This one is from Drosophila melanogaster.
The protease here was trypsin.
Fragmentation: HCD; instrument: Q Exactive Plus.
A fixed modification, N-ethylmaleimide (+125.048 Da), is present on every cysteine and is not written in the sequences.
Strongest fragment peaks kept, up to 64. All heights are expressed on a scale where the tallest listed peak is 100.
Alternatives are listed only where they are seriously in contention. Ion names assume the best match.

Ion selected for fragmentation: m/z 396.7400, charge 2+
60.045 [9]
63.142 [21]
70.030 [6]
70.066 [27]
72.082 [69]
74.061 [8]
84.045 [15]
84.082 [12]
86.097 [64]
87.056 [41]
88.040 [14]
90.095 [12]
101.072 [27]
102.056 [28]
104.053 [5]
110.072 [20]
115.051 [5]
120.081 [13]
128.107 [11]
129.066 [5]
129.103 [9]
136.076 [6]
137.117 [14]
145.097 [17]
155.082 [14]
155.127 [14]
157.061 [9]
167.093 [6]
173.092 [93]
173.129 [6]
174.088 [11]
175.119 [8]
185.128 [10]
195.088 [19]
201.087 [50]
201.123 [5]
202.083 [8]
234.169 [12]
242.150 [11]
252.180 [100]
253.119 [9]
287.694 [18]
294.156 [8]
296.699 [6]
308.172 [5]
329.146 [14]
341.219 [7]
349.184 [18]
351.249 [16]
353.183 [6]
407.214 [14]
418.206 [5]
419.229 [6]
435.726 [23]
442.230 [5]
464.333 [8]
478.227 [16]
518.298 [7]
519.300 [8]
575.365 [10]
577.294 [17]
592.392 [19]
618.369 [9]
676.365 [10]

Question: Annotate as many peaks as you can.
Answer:
| m/z | ion |
|---|---|
| 155.127 | y1 +K[+8.0142] |
| 252.180 | y2 +P |
| 351.249 | y3 +V |
| 464.333 | y4 +I |
| 592.392 | y5 +Q |
| 296.699 | y5^2 |
| 201.087 | b2 +AE |
| 329.146 | b3 +Q |
| 442.230 | b4 +I |
| 137.117 | y1-18 |
| 234.169 | y2-18 |
| 575.365 | y5-17 |
| 173.092 | a2 |
| 242.150 | QI internal |
| 341.219 | QIV internal |
| 70.066 | imm P |
| 72.082 | imm V |
| 84.045 | imm E-18 |
| 86.097 | imm L/I |
| 101.072 | imm Q |
| 102.056 | imm E |

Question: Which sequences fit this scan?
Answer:
1. AEQIVPK[+8.0142], 98%

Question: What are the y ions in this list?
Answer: y1, y2, y3, y4 and y5.

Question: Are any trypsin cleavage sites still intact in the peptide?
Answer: None were missed.

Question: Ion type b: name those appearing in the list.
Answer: b2, b3 and b4.

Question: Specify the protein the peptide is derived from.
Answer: RE69804p (Tpr2, Q8IGL2), residues 37 to 43.